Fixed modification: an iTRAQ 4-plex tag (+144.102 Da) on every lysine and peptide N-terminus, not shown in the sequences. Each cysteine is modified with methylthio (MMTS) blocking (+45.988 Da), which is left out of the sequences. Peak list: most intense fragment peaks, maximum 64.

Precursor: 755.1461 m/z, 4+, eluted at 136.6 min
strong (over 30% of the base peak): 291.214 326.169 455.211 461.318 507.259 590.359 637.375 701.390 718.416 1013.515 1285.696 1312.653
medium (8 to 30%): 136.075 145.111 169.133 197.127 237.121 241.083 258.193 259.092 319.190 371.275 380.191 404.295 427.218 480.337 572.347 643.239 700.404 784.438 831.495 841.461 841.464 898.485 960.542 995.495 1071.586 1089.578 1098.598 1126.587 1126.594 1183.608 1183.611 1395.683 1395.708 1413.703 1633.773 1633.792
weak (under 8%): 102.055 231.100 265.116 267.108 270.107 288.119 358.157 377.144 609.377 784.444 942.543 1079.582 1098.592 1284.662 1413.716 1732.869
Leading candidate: IIHEFGGDIGETYGVPVEEIQEGIK, probability 99%
Modified residues: only the fixed ones
Elemental formula: C131[13C]6H213N31[15N]2O43
Calculated monoisotopic mass: 3016.5637 Da
Precursor error: -2.8 ppm
Bond coverage: 21 of 24
Neutral mass: 3016.555 Da
Order not fixed by the main ion series: H3-E4, Y13-G14, P16-V17
Labelled peaks: 102.055 Imm-E | 136.075 Imm-Y | 169.133 int VP-CO | 197.127 int VP | 237.121 int TY-CO | 241.083 int EE-H2O | 258.193 b1 | 259.092 int EE | 265.116 int TY | 267.108 int HE | 270.107 int GET-H2O | 288.119 int GET | 291.214 y1 | 319.190 b4++ | 326.169 int PVE | 358.157 int VEE | 371.275 b2 | 377.144 int FGGD | 380.191 int IHE | 404.295 y2 | 455.211 int PVEE | 461.318 y3 | 480.337 a3 | 507.259 b8++ | 572.347 y4-H2O | 590.359 y4 | 609.377 a4 | 637.375 b4 | 700.404 y5-H2O | 701.390 y5-NH3 | 718.416 y5 | 784.444 b5 | 831.495 y6 | 841.464 b6 | 898.485 b7 | 942.543 y7-H2O | 960.542 y7 | 995.495 b8-H2O | 1013.515 b8 | 1071.586 y8-H2O | 1089.578 y8 | 1098.598 a9 | 1126.594 b9 | 1183.611 b10 | 1284.662 a11 | 1285.696 y10 | 1312.653 b11 | 1395.708 b12-H2O | 1413.716 b12 | 1633.792 b14 | 1732.869 b15

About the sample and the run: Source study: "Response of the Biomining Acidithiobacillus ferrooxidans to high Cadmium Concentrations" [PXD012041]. The analysed material came from Acidithiobacillus ferrooxidans ATCC 53993. Experimental condition: strain: ATCC 53993; material: cells; itraq mix: control (114), adapted to 100 mM CdSO4 (115), 60 min shock in 75 mM CdSO4 (116). Proteins were proteolysed with trypsin. The mass spectrometer was TripleTOF 5600.